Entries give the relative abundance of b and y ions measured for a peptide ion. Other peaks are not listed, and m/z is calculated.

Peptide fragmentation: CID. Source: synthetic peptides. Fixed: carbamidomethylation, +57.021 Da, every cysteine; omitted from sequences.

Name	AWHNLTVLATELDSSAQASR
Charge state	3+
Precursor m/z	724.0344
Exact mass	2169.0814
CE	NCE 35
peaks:
231.127 ... 0.020 y4²⁺
258.124 ... 0.020 b2
262.151 ... 0.230 y2
333.188 ... 0.320 y3
395.183 ... 0.030 b3
461.247 ... 0.430 y4
467.733 ... 0.050 y9²⁺
503.777 ... 0.050 b9²⁺
509.226 ... 0.050 b4
532.284 ... 0.610 y5
554.301 ... 0.040 b10²⁺
582.778 ... 0.040 y11²⁺
618.297 ... 0.390 y12²⁺
619.316 ... 0.620 y6
622.310 ... 0.060 b5
674.839 ... 0.090 y13²⁺
675.364 ... 0.450 b12²⁺
706.348 ... 1.000 y7
732.878 ... 0.050 b13²⁺
774.897 ... 0.020 y15²⁺
776.394 ... 0.270 b14²⁺
819.910 ... 0.230 b15²⁺
821.375 ... 0.830 y8
822.426 ... 0.390 b7
831.439 ... 0.050 y16²⁺
855.428 ... 0.330 b16²⁺
888.460 ... 0.070 y17²⁺
919.458 ... 0.490 b17²⁺
934.459 ... 0.470 y9
935.510 ... 0.310 b8
954.976 ... 0.740 b18²⁺
956.990 ... 0.080 y18²⁺
998.492 ... 0.570 b19²⁺
1006.547 ... 0.150 b9
1050.029 ... 0.010 y19²⁺
1063.501 ... 0.070 y10
1107.595 ... 0.060 b10
1164.549 ... 0.110 y11
1235.586 ... 0.010 y12
1236.637 ... 0.090 b11
END

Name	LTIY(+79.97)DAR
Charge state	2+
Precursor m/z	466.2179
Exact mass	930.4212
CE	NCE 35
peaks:
175.119 ... 0.020 y1
215.139 ... 0.270 b2
246.156 ... 0.590 y2
359.152 ... 0.510 y5²⁺
361.183 ... 0.050 y3
409.676 ... 0.210 y6²⁺
571.253 ... 0.030 b4
604.213 ... 0.390 y4
686.280 ... 0.440 b5
717.297 ... 1.000 y5
818.344 ... 0.130 y6
END

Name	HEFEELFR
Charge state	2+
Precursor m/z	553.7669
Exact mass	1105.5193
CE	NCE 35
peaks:
175.119 ... 0.020 y1
267.109 ... 0.340 b2
322.187 ... 0.040 y2
414.177 ... 0.050 b3
435.271 ... 0.100 y3
543.220 ... 0.050 b4
564.314 ... 0.110 y4
672.262 ... 0.050 b5
693.357 ... 0.170 y5
785.346 ... 0.040 b6
840.425 ... 1.000 y6
932.415 ... 0.030 b7
969.468 ... 0.360 y7
END

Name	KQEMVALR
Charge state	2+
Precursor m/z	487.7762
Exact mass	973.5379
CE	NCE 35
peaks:
175.119 ... 0.050 y1
257.161 ... 0.040 b2
288.203 ... 0.030 y2
359.240 ... 0.150 y3
359.699 ... 0.030 y6²⁺
386.203 ... 0.030 b3
423.729 ... 0.070 y7²⁺
458.309 ... 0.150 y4
517.244 ... 0.020 b4
589.349 ... 0.220 y5
616.312 ... 0.030 b5
687.349 ... 0.020 b6
718.392 ... 0.670 y6
800.433 ... 0.060 b7
846.450 ... 1.000 y7
END

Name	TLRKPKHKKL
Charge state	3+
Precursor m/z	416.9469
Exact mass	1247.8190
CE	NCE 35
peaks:
132.102 ... 0.093 y1
215.139 ... 0.056 b2
260.197 ... 0.148 y2
263.179 ... 0.074 y4²⁺
298.698 ... 0.019 b5²⁺
327.227 ... 0.019 y5²⁺
362.745 ... 0.481 b6²⁺
371.240 ... 0.130 b3
375.753 ... 0.037 y6²⁺
388.292 ... 0.074 y3
431.275 ... 0.185 b7²⁺
439.800 ... 0.019 y7²⁺
495.322 ... 0.796 b8²⁺
499.335 ... 0.093 b4
517.851 ... 0.111 y8²⁺
525.351 ... 0.111 y4
559.369 ... 1.000 b9²⁺
574.393 ... 0.037 y9²⁺
653.446 ... 0.037 y5
724.483 ... 0.056 b6
750.498 ... 0.019 y6
END

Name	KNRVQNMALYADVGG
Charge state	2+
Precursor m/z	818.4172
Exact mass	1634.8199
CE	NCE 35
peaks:
399.246 ... 0.020 b3
418.193 ... 0.010 y5
471.751 ... 0.020 b8²⁺
498.315 ... 0.030 b4
528.293 ... 0.060 b9²⁺
581.257 ... 0.040 y6
609.824 ... 0.090 b10²⁺
626.373 ... 0.050 b5
645.343 ... 0.100 b11²⁺
694.341 ... 0.120 y7
697.348 ... 0.010 y13²⁺
702.856 ... 1.000 b12²⁺
740.416 ... 0.040 b6
752.390 ... 0.700 b13²⁺
754.370 ... 0.050 y14²⁺
780.901 ... 0.700 b14²⁺
871.457 ... 0.060 b7
942.494 ... 0.120 b8
1055.578 ... 0.210 b9
1218.641 ... 0.090 b10
1289.678 ... 0.030 b11
1393.689 ... 0.010 y13
1404.705 ... 0.010 b12
1507.732 ... 0.020 y14
END

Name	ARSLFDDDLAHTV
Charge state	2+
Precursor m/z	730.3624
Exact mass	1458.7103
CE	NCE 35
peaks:
356.193 ... 0.122 y3
540.314 ... 0.122 y5
552.770 ... 0.024 b10²⁺
575.330 ... 0.049 b5
621.299 ... 1.000 b11²⁺
655.341 ... 0.098 y6
671.823 ... 0.976 b12²⁺
690.357 ... 0.317 b6
770.368 ... 0.146 y7
805.384 ... 0.268 b7
885.395 ... 0.049 y8
920.411 ... 0.463 b8
1033.495 ... 0.195 b9
1104.532 ... 0.951 b10
1241.591 ... 0.073 b11
END

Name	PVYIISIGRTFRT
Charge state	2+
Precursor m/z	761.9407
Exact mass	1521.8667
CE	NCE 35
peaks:
276.167 ... 0.010 y2
360.192 ... 0.540 b3
369.206 ... 0.010 y6²⁺
423.235 ... 0.070 y3
425.748 ... 0.010 y7²⁺
469.264 ... 0.020 y8²⁺
473.276 ... 0.360 b4
500.303 ... 0.030 b9²⁺
524.283 ... 0.120 y4
525.806 ... 0.030 y9²⁺
550.827 ... 0.010 b10²⁺
582.348 ... 0.030 y10²⁺
586.360 ... 0.160 b5
624.361 ... 0.030 b11²⁺
663.880 ... 0.170 y11²⁺
673.392 ... 0.100 b6
680.384 ... 0.140 y5
702.411 ... 1.000 b12²⁺
713.414 ... 0.130 y12²⁺
737.405 ... 0.120 y6
850.489 ... 0.030 y7
937.521 ... 0.080 y8
999.599 ... 0.130 b9
1050.605 ... 0.070 y9
1100.646 ... 0.060 b10
1163.690 ... 0.020 y10
1247.715 ... 0.100 b11
1326.753 ... 0.020 y11
END

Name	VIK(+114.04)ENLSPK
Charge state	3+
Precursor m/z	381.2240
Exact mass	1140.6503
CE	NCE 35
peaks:
147.113 ... 0.030 y1
213.160 ... 0.220 b2
222.644 ... 0.020 y4²⁺
228.152 ... 0.040 b3²⁺
244.166 ... 0.090 y2
279.666 ... 0.060 y5²⁺
292.674 ... 0.070 b4²⁺
331.198 ... 0.510 y3
349.695 ... 0.050 b5²⁺
406.237 ... 0.130 b6²⁺
444.282 ... 0.130 y4
449.753 ... 0.020 b7²⁺
455.298 ... 0.020 b3
465.256 ... 1.000 y7²⁺
498.280 ... 0.020 b8²⁺
521.798 ... 0.220 y8²⁺
558.325 ... 0.090 y5
584.340 ... 0.040 b4
687.367 ... 0.030 y6
698.383 ... 0.030 b5
END

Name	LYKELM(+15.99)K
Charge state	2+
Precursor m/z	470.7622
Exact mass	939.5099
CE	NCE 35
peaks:
147.113 ... 0.030 y1
277.155 ... 0.160 b2
294.148 ... 0.070 y2
324.192 ... 0.090 b5²⁺
332.689 ... 0.210 y5²⁺
397.709 ... 0.020 b6²⁺
405.250 ... 0.060 b3
407.232 ... 0.120 y3
414.220 ... 0.400 y6²⁺
534.292 ... 0.090 b4
536.275 ... 0.280 y4
647.376 ... 0.080 b5
664.370 ... 1.000 y5
794.412 ... 0.110 b6
827.433 ... 0.130 y6
END

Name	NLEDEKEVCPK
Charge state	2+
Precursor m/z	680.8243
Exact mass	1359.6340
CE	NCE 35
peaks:
228.134 ... 0.150 b2
244.166 ... 0.420 y2
357.177 ... 0.280 b3
380.705 ... 0.040 y6²⁺
404.196 ... 0.520 y3
429.696 ... 0.030 b7²⁺
445.226 ... 0.130 y7²⁺
472.204 ... 0.160 b4
502.740 ... 0.130 y8²⁺
503.265 ... 0.690 y4
559.245 ... 0.070 b9²⁺
567.261 ... 1.000 y9²⁺
601.246 ... 0.220 b5
607.772 ... 0.100 b10²⁺
623.803 ... 0.890 y10²⁺
632.307 ... 0.740 y5
729.341 ... 0.100 b6
760.402 ... 0.480 y6
858.384 ... 0.300 b7
889.445 ... 0.490 y7
957.452 ... 0.260 b8
1004.472 ... 0.770 y8
1117.483 ... 0.440 b9
1133.514 ... 0.600 y9
1214.536 ... 0.030 b10
END

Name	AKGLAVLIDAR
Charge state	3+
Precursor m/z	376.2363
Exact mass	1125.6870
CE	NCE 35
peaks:
129.084 ... 0.040 b3²⁺
175.119 ... 0.020 y1
185.626 ... 0.020 b4²⁺
200.139 ... 0.040 b2
237.637 ... 0.490 y4²⁺
246.156 ... 0.100 y2
257.161 ... 0.150 b3
270.679 ... 0.170 b6²⁺
294.179 ... 0.560 y5²⁺
327.221 ... 0.970 b7²⁺
343.713 ... 0.040 y6²⁺
361.183 ... 0.690 y3
370.245 ... 0.080 b4
383.763 ... 0.220 b8²⁺
441.282 ... 0.180 b5
464.285 ... 0.020 y9²⁺
474.267 ... 1.000 y4
476.795 ... 0.040 b10²⁺
540.350 ... 0.560 b6
587.351 ... 0.200 y5
653.434 ... 0.390 b7
END

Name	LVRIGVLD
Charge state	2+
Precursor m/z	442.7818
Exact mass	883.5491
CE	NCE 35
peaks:
134.045 ... 0.103 y1
213.160 ... 0.190 b2
247.129 ... 0.552 y2
270.187 ... 0.034 b5²⁺
319.721 ... 0.069 b6²⁺
346.197 ... 0.052 y3
369.261 ... 0.345 b3
376.263 ... 0.914 b7²⁺
386.240 ... 0.103 y7²⁺
403.219 ... 0.069 y4
482.345 ... 0.103 b4
516.303 ... 0.259 y5
539.366 ... 0.121 b5
638.435 ... 1.000 b6
672.404 ... 0.586 y6
751.519 ... 0.741 b7
771.472 ... 0.034 y7
END

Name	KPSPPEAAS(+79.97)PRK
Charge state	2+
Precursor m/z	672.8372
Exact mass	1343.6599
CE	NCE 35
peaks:
226.155 ... 0.290 b2
313.187 ... 0.020 b3
389.708 ... 0.070 b8²⁺
400.267 ... 0.780 y3
410.240 ... 0.010 b4
419.695 ... 0.020 y7²⁺
468.221 ... 0.520 y8²⁺
473.208 ... 0.030 b9²⁺
507.293 ... 0.060 b5
516.747 ... 0.210 y9²⁺
521.734 ... 0.040 b10²⁺
560.263 ... 0.860 y10²⁺
567.265 ... 0.110 y4
599.784 ... 0.550 b11²⁺
608.790 ... 1.000 y11²⁺
636.335 ... 0.310 b6
638.302 ... 0.480 y5
707.372 ... 0.060 b7
709.339 ... 0.130 y6
778.409 ... 0.020 b8
838.382 ... 0.010 y7
935.435 ... 0.140 y8
945.408 ... 0.060 b9
1032.487 ... 0.310 y9
1119.519 ... 0.250 y10
1198.562 ... 0.020 b11
1216.572 ... 0.040 y11
END